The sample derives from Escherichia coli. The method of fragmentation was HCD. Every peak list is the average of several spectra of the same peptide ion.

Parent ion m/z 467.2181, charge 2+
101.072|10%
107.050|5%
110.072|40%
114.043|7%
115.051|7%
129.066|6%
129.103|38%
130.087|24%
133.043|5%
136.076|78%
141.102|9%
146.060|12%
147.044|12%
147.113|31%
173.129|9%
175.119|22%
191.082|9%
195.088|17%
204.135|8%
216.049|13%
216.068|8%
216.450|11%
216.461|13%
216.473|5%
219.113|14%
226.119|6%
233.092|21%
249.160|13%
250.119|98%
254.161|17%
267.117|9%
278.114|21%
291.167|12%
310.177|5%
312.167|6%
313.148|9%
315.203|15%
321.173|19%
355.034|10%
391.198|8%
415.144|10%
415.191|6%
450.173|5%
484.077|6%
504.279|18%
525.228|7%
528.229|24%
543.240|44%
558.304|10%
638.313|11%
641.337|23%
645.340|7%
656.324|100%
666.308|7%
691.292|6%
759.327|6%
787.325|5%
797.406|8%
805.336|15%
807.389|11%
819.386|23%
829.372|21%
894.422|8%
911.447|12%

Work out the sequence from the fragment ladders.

Precursor m/z 467.2181 at 2+ works out to 932.422 Da neutral mass.

From the C-terminus, the y series, with water plus one proton (19.018) as its origin:
y1 147.113: +128.095 = K
y2 204.135: +57.022 = G
y3 291.167: +87.032 = S
y5 543.240: +252.073 = a gap (could be D + H, in either order)
y6 656.324: +113.084 = L/I
y7 819.386: +163.062 = Y
Subtract the last y ion from the whole peptide (MH+): 114.04 = N

From a start of one proton (1.007), the b ions read from the N-terminal end:
b2 278.114: +277.107 = a gap (could be N + Y, in either order)
b3 391.198: +113.084 = L/I
b? 787.325: +396.127 = residues left unassigned
Interval from the last b ion to the full peptide (MH+ less H2O): 128.09 = K

These singly charged ions give only part of the sequence: NYL[gap 252.073]SGK. Read L as L or I.

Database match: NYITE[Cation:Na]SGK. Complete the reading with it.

252.073: TE[Cation:Na], 252.072 by calculation
Calculated mass 932.422 Da; observed 932.422 Da.

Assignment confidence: confident
Annotated peaks: 147.11 [y1] | 204.14 [y2] | 291.17 [y3] | 543.24 [y5] | 656.32 [y6] | 819.39 [y7] | 278.11 [b2] | 391.20 [b3] | 787.33 [b7] | 129.10 [y1-H2O] | 130.09 [y1-NH3] | 525.23 [y5-H2O] | 638.31 [y6-H2O] | 250.12 [a2] | 759.33 [a7] | 136.08 [immonium Y]